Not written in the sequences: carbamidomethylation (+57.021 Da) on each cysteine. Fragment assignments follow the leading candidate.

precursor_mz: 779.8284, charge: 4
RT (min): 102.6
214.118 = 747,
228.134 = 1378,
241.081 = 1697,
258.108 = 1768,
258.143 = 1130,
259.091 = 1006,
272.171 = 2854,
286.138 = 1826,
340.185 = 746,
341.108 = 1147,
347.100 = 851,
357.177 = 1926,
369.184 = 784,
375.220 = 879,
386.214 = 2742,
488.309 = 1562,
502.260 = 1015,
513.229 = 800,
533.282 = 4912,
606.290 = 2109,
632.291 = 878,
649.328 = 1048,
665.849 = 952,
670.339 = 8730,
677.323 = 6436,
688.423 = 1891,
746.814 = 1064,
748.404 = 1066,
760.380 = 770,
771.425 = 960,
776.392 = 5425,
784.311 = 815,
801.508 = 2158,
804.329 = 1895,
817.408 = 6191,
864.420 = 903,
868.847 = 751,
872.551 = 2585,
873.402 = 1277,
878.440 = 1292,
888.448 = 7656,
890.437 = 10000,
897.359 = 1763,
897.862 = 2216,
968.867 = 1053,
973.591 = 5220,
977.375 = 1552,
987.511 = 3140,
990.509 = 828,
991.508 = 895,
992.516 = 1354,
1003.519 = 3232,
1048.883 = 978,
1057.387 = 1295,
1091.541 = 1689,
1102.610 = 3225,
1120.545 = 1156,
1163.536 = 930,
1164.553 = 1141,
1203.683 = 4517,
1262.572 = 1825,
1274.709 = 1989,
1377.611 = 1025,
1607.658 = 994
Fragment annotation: int VN = 214.12, int NL = 228.13, y2 = 272.17, int DVA = 286.14, int CGE = 347.10, y3-NH3 = 369.18, y3 = 386.21, b10^2 = 502.26, y4 = 533.28, b6 = 606.29, a7 = 649.33, y5 = 670.34, b7 = 677.32, y12^2 = 746.81, b8 = 776.39, y13^2 = 804.33, y6 = 817.41, y14^2 = 868.85, b9-NH3 = 873.40, y7 = 888.45, b9 = 890.44, y15^2 = 897.36, y15^2+i = 897.86, y16-NH3^2 = 968.87, y16^2 = 977.38, y8 = 987.51, b10 = 1003.52, y17-NH3^2 = 1048.88, y17^2 = 1057.39, y10 = 1262.57, y13 = 1607.66
Likeliest peptide: KGSEGFAVNLCCGEDDDCDVAFHFNPR, probability 0.99
Mods: only the fixed ones | Elemental formula: C130H190N38O46S3 | Matched intensity: 63% | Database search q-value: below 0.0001 | Observed mass: 3115.284 Da | Stretches of unproven order: K1-F6, C18-D19, P26-R27

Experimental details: The sample was obtained from Mytilus edulis. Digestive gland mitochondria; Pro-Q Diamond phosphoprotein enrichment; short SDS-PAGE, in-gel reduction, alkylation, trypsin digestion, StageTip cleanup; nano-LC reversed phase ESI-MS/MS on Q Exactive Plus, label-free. Sample conditions: material: digestive gland mitochondria; extract: phosphoprotein enrichment; treatment: normoxic control. Protein digestion was performed with trypsin.